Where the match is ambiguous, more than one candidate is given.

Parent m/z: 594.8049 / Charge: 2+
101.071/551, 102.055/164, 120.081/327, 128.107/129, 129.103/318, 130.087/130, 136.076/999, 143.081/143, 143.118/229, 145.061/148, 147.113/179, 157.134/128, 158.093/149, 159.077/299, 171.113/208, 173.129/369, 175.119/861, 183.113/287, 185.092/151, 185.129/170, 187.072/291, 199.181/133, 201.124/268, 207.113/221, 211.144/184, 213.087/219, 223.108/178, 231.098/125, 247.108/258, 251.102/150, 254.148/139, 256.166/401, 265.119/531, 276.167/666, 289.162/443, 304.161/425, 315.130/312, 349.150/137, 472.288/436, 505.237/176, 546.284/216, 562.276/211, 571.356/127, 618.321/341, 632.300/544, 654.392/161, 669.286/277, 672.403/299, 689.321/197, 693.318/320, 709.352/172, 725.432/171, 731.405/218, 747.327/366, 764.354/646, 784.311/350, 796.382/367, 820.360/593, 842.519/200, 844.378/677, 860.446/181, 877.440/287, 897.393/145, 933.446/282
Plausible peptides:
- AALLMQQEER | 99%
Modifications: none; Theoretical neutral mass: 1187.5969 Da; Mass error: -1.4 ppm; Explained intensity: 20%; Bond coverage: 6 of 9; Source protein: Splicing factor 3B subunit 2 (SF3B2, Q13435); Location: 154-163; Taxon: Homo sapiens; Specificity: one end was not made by the enzyme; Order not shown by the fragments: Q6-E8
What each peak is: Q immonium 101.071 | E immonium 102.055 | b2 143.081 | y1-NH3 158.093 | y1 175.119 | b3 256.166 | y2 304.161 | y5 689.321 | y6 820.360 | y7 933.446

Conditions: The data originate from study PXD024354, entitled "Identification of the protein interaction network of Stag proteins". In terms of species, the sample is from Homo sapiens. Experimental condition: strain: HCT116 RAD21-mAID-mClover OsTIR1; material: chromatin-bound protein immunoprecipitate. Digestion enzyme: trypsin. Data were collected on Q Exactive. Fragments with a clear isotope pattern were recalculated as singly charged ions.